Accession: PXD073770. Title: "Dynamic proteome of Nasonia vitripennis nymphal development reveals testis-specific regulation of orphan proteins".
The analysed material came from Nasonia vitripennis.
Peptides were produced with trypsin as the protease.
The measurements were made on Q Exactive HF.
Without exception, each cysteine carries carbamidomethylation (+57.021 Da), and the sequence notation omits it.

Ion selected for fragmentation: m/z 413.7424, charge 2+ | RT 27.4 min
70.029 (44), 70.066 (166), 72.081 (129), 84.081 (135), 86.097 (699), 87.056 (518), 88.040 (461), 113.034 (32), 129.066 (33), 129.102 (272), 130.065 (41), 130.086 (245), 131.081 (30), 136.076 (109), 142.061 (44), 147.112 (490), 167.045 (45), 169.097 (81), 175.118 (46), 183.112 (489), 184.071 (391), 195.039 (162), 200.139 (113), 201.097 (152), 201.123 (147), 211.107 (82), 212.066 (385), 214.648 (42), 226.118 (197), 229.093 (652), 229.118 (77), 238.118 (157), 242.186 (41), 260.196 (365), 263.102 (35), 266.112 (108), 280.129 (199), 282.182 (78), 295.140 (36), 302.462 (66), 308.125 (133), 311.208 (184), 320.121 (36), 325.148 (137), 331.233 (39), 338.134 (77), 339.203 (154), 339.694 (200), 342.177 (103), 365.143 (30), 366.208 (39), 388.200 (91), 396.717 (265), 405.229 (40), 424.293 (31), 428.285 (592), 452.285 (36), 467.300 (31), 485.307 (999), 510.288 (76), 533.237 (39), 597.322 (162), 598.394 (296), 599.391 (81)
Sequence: NNLGPALK, secure
Formula: C36H63N11O11
Calculated monoisotopic mass: 825.4709 Da
Error: -0.7 ppm
Cleavages seen: 6 of 7
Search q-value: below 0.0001
Organism: Nasonia vitripennis
Order not shown by the fragments: none
Assignments: 147.11 [y1] | 260.20 [y2] | 331.23 [y3] | 428.29 [y4] | 214.65 [y4(2+)] | 485.31 [y5] | 598.39 [y6] | 229.09 [b2] | 342.18 [b3] | 129.10 [y1-H2O] | 130.09 [y1-NH3] | 242.19 [y2-H2O] | 212.07 [b2-NH3] | 325.15 [b3-NH3] | 87.06 [a1] | 201.10 [a2] | 405.23 [precursor-NH3(2+)] | 169.10 [internal-PA] | 226.12 [internal-GPA] | 282.18 [internal-PAL] | 339.20 [internal-LGPA] | 70.07 [imm. P] | 84.08 [imm. K-NH3] | 86.10 [imm. L/I]